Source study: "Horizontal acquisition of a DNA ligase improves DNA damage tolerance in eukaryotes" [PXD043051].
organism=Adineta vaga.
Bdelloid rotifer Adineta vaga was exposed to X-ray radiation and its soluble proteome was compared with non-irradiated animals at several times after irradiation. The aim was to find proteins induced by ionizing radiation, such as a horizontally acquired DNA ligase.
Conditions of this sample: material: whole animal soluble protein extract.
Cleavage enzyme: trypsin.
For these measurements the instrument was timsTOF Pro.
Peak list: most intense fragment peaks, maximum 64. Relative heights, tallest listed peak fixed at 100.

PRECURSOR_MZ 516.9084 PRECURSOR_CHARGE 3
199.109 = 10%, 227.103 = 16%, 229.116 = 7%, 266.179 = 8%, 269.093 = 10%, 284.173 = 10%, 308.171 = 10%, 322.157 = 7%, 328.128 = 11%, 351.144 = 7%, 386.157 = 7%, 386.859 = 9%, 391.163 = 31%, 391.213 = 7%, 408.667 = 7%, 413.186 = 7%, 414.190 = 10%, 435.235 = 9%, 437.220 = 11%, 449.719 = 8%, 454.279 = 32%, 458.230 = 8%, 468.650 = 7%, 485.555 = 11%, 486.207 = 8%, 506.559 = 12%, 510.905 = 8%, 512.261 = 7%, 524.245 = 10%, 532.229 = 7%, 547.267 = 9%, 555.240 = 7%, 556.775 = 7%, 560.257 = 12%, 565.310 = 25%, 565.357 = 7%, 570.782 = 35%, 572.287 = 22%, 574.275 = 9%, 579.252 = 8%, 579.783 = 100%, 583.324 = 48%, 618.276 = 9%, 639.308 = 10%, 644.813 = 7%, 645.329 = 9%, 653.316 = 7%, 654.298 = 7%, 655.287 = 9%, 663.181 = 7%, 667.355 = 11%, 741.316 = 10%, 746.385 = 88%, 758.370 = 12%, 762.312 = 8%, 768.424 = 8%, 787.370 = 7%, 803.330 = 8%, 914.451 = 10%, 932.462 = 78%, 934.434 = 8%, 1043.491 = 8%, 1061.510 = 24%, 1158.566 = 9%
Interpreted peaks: 284.173 is y2 | 454.279 is y4 | 583.324 is y5 | 746.385 is y6 | 932.462 is y7 | 1061.510 is y8 | 1158.566 is y9 | 579.783 is y9(2+) | 386.859 is y9(3+) | 653.316 is y10(2+) | 391.163 is b3 | 803.330 is b6 | 565.310 is y5-18 | 914.451 is y7-18 | 458.230 is y7-17(2+) | 1043.491 is y8-18 | 570.782 is y9-18(2+) | 644.813 is y10-17(2+) | 510.905 is precursor-18(3+) | 199.109 is internal PE-28 | 227.103 is internal PE | 308.171 is internal GLH | 413.186 is internal PEW | 762.312 is internal PEWYEG
Proposed peptides: {"NEFPEWYEGLHK": "almost certain"}
PTMs: none | Elemental formula: C73H97N17O21 | Precursor error: -0.7 ppm | Explained intensity: 62% | Backbone bonds with an ion: 8 of 11 | Observed mass: 1547.703 Da | Order taken from the database: N1-E2, G9-L10, H11-K12